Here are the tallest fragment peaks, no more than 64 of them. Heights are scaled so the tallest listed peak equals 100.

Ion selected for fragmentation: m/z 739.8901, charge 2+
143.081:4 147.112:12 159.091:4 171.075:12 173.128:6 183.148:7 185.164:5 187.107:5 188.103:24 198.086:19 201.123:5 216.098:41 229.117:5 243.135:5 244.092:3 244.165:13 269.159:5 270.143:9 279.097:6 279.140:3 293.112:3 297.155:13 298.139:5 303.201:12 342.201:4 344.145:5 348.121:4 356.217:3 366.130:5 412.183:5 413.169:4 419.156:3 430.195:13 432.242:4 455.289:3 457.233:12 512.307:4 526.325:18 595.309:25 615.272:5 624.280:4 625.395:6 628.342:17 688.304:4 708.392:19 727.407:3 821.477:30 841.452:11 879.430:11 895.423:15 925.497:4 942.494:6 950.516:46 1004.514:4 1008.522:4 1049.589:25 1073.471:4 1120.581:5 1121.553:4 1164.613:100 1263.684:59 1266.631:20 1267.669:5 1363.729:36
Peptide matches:
#1 NTVDVELIYEGVK | 0.99
Mods: none
Calculated monoisotopic mass: 1477.7664 Da
Error: -0.5 ppm
Share of listed intensity explained: 63%
Source protein: Acetyl-CoA carboxylase 1 (ACACA, Q13085)
Location: 668-680
Fragment assignments: 147.11 [y1]; 303.20 [y3]; 432.24 [y4]; 595.31 [y5]; 708.39 [y6]; 821.48 [y7]; 950.52 [y8]; 1049.59 [y9]; 1164.61 [y10]; 1263.68 [y11]; 216.10 [b2]; 430.20 [b4]; 198.09 [b2-H2O]; 297.16 [b3-H2O]; 298.14 [b3-NH3]; 412.18 [b4-H2O]; 413.17 [b4-NH3]; 188.10 [a2]; 173.13 [internal TV-CO]; 201.12 [internal TV]; 229.12 [internal VE]; 243.14 [internal EL]; 293.11 [internal YE]; 342.20 [internal VEL]; 344.15 [internal DVE]; 356.22 [internal ELI]; 455.29 [internal VELI]

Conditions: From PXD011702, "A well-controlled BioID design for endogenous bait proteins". The specimen is from Homo sapiens. Cleavage enzyme: trypsin. Tandem mass spectra were obtained on Q Exactive. Multiply charged fragments may be listed at their singly charged m/z, since the data were charge-deconvoluted.